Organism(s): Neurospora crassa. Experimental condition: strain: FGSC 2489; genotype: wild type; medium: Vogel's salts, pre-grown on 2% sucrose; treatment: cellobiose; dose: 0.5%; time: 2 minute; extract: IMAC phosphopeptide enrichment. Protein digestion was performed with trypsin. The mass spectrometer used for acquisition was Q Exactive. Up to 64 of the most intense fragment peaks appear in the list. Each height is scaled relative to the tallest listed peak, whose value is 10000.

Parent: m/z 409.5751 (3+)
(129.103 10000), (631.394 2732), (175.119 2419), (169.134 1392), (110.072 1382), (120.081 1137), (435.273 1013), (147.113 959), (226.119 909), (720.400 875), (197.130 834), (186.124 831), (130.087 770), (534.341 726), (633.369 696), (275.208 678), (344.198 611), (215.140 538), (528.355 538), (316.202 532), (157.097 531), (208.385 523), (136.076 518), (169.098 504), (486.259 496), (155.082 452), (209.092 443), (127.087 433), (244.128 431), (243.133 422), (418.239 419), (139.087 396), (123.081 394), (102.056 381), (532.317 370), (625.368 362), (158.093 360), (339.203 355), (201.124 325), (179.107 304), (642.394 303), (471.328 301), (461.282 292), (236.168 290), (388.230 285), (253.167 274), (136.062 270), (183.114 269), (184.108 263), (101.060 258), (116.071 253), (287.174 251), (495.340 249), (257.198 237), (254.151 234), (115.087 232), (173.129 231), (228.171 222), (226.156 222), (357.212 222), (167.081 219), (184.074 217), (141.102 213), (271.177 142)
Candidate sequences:
* DKLEVNGPVKK, 99%
Modified residues: none
Calculated mass: 1225.7030 Da
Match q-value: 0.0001
Protein match: DUF636 domain-containing protein (NCU01424, Q1K6L7)
Position in protein: 50-60
Species: Neurospora crassa
Observed mass: 1225.703 Da
Explained peaks:
(129.103 10000) <y1-H2O>, (631.394 2732) <n/a>, (175.119 2419) <n/a>, (169.134 1392) <n/a>, (110.072 1382) <n/a>, (120.081 1137) <n/a>, (435.273 1013) <n/a>, (147.113 959) <y1>, (226.119 909) <b2-H2O>, (720.400 875) <n/a>, (197.130 834) <n/a>, (186.124 831) <n/a>, (130.087 770) <y1-NH3>, (534.341 726) <n/a>, (633.369 696) <n/a>, (275.208 678) <y2>, (344.198 611) <n/a>, (215.140 538) <n/a>, (528.355 538) <y5>, (316.202 532) <n/a>, (157.097 531) <n/a>, (208.385 523) <n/a>, (136.076 518) <n/a>, (169.098 504) <n/a>, (486.259 496) <b4>, (155.082 452) <n/a>, (209.092 443) <n/a>, (127.087 433) <n/a>, (244.128 431) <b2>, (243.133 422) <n/a>, (418.239 419) <n/a>, (139.087 396) <n/a>, (123.081 394) <n/a>, (102.056 381) <immonium E>, (532.317 370) <n/a>, (625.368 362) <y6-NH3>, (158.093 360) <n/a>, (339.203 355) <b3-H2O>, (201.124 325) <n/a>, (179.107 304) <b3++>, (642.394 303) <y6>, (471.328 301) <y4>, (461.282 292) <n/a>, (236.168 290) <y4++>, (388.230 285) <n/a>, (253.167 274) <n/a>, (136.062 270) <n/a>, (183.114 269) <n/a>, (184.108 263) <n/a>, (101.060 258) <n/a>, (116.071 253) <n/a>, (287.174 251) <n/a>, (495.340 249) <n/a>, (257.198 237) <y2-H2O>, (254.151 234) <n/a>, (115.087 232) <n/a>, (173.129 231) <n/a>, (228.171 222) <n/a>, (226.156 222) <n/a>, (357.212 222) <b3>, (167.081 219) <n/a>, (184.074 217) <n/a>, (141.102 213) <n/a>, (271.177 142) <n/a>